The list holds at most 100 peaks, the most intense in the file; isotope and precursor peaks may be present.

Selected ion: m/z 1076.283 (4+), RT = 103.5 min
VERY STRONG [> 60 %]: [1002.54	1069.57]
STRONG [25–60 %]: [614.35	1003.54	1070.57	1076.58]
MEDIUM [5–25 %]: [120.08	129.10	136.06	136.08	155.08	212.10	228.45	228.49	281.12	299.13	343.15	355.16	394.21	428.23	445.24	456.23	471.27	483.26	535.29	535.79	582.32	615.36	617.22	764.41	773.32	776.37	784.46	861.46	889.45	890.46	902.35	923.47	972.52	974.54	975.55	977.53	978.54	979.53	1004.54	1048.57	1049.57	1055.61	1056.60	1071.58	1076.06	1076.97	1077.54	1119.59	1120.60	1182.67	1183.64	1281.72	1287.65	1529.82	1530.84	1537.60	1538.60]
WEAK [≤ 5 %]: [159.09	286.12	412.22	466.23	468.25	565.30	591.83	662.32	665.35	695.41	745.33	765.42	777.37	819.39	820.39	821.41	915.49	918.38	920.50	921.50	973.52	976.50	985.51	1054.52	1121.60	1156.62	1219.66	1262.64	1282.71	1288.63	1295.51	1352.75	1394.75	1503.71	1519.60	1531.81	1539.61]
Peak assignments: y5 (614.35), y7 +GI (784.46), y8 +M (915.49), y9 +G (972.52), y10 +P (1069.57), y10++ (535.29), y11 +I (1182.67), y11++ (591.83), y12 +V (1281.72), y13 +A (1352.75), b5 (662.32), b6 +N (776.37), b7 +L (889.45), b7++ (445.24), b8 +L (1002.54), b10 +PG (1156.62), b11 +M (1287.65), b13 +SE (1503.71), y1-H2O (129.10), b8-NH3 (985.51), a7 (861.46), a8 (974.54), int PG (155.08), int PN (212.10), int PNS-H2O (281.12), int PGM (286.12), int PNS (299.13), int PGMG (343.15), int PEQ (355.16), int PNSL (412.22), int PGMGI (456.23), int IPEQ (468.25), int PNSLA (483.26), int PNSLAV (582.32), int PGMSED (617.22), Y immonium (136.08), y10++ 13C (535.79), y5 13C (615.36), b6 13C (777.37), b7 13C (890.46), y9 13C (973.52), a8 13C (975.55), b8 13C (1003.54), b8 13C2 (1004.54), y10 13C (1070.57), y10 13C2 (1071.58), y12 13C (1282.71)
Possible sequences:
1) DRYNLNLLPGMSEDGVEYDDLEPNSLAVIPGMGIPEQLK: 0.90
Molecular formula: C188H297N47O64S2
Share of listed intensity explained: 65%
Bond coverage: 15 of 38
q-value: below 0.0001
Protein's organism: Homo sapiens
Neutral mass: 4301.103 Da
Order not fixed by the main ion series: D1-L5, P9-G10, S12-E13, D14-L26, G33-I34, P35-K39

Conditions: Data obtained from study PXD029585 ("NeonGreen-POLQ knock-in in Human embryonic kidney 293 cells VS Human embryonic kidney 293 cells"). Source organism: Homo sapiens. Sample conditions: strain: HEK-293T; material: nuclear extract; extract: mNeonGreen-Trap immunoprecipitation. Proteolysis: trypsin. Data were collected with HCD fragmentation on Orbitrap Exploris 480.